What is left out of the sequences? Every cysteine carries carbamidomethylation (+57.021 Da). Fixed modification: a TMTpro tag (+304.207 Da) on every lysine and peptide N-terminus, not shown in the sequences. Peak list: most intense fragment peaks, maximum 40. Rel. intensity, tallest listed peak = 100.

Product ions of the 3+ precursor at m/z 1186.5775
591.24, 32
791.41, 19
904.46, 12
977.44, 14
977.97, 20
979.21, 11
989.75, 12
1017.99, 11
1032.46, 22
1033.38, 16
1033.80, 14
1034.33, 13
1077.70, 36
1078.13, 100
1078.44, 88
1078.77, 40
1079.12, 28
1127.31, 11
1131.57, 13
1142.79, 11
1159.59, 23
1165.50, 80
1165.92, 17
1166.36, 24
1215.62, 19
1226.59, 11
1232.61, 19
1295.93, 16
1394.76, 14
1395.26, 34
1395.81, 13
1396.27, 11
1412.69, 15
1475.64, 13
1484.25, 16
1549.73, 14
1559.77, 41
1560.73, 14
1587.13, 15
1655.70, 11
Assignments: 591.24 is y5, 791.41 is y7 +SL, 904.46 is y8 +I, 1032.46 is y9 +Q, 1131.57 is y10 +V, 1232.61 is y11 +T, 1655.70 is y15, 1226.59 is b8, 1412.69 is b10 +GE, 1559.77 is b11 +F, 1484.25 is b24++, 1215.62 is y11-NH3, 1033.38 is y9 isotope, 1560.73 is b11 isotope
Call: LTGYETQEGEFPM(+15.99)VNN(+0.98)GHTVQISLPSTMR
Assignment confidence: 0.75
Other possibilities: LTGYETQEGEFPM(+15.99)VN(+0.98)NGHTVQISLPSTMR - 0.10
Source protein: Carbonic anhydrase (CA6, F7GGG0)
Organism: Macaca mulatta

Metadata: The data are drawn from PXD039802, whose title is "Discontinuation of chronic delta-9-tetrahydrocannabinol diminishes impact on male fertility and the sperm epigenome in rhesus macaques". Organism: Macaca mulatta. The sample: run type: fraction series; material: seminal fluid; mixed conditions: pre-THC, moderate THC, heavy THC and post-discontinuation samples plus pooled reference. Enzyme: trypsin. Data acquired on Orbitrap Fusion. The fragment scans are low resolution (about ±0.5 m/z).